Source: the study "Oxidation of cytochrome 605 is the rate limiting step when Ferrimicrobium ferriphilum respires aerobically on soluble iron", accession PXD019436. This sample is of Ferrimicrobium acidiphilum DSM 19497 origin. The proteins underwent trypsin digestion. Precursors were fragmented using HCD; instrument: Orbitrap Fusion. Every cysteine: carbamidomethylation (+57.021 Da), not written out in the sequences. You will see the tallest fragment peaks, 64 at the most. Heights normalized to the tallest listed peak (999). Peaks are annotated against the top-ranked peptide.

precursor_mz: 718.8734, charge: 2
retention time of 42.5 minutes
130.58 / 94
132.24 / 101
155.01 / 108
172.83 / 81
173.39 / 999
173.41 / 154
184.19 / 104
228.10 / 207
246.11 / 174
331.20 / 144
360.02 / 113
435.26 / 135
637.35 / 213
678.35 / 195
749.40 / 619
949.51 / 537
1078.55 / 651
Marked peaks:
  1078.55 y9
  749.40 y6
  949.51 y8
  228.10 b3-18
  678.35 y5
  246.11 b3
Plausible peptides:
#1 SSAIESLAQDFIR | 90%
Modifications: none
Theoretical neutral mass: 1435.7307 Da
Precursor error: +1.1 ppm
Matched intensity: 51%
Cleavages seen: 5 of 12
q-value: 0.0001
Protein's organism: Ferrimicrobium acidiphilum
Observed mass: 1435.732 Da
Residues whose order the peaks leave open: S1-A3, S6-L7, Q9-R13